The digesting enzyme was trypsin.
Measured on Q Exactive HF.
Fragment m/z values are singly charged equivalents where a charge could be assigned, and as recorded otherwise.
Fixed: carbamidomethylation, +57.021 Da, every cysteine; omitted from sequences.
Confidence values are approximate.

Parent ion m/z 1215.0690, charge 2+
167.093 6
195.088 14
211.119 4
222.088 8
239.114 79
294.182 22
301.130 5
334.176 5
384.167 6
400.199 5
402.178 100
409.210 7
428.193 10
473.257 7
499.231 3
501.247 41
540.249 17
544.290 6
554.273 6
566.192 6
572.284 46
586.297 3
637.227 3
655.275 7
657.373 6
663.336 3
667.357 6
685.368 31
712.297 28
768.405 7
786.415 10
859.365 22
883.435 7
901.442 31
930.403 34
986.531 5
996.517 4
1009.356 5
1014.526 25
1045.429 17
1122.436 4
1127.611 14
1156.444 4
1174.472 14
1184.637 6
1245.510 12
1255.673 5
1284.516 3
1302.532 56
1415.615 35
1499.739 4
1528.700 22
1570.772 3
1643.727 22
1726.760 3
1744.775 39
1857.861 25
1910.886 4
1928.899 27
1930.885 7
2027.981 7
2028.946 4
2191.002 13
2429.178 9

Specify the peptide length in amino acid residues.
Its length is 22 residues.

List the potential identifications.
1) THYVALTDILGAEDAFGDMDFK, probability 99%

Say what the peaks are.
211.119 [a2] | 239.114 [b2] | 294.182 [y2] | 301.130 [int HY] | 334.176 [int YVA] | 384.167 [b3-H2O] | 400.199 [int HYV] | 402.178 [b3] | 409.210 [y3] | 501.247 [b4] | 540.249 [y4] | 544.290 [a5] | 554.273 [b5-H2O] | 572.284 [b5] | 655.275 [y5] | 657.373 [a6] | 667.357 [b6-H2O] | 685.368 [b6] | 712.297 [y6] | 768.405 [b7-H2O] | 786.415 [b7] | 859.365 [y7] | 883.435 [b8-H2O] | 901.442 [b8] | 930.403 [y8] | 986.531 [a9] | 996.517 [b9-H2O] | 1014.526 [b9] | 1045.429 [y9] | 1127.611 [b10] | 1174.472 [y10] | 1184.637 [b11] | 1245.510 [y11] | 1255.673 [b12] | 1284.516 [y12-H2O] | 1302.532 [y12] | 1415.615 [y13] | 1499.739 [b14] | 1528.700 [y14] | 1570.772 [b15] | 1643.727 [y15] | 1726.760 [y16-H2O] | 1744.775 [y16] | 1857.861 [y17] | 1910.886 [y18-H2O] | 1928.899 [y18] | 2027.981 [y19]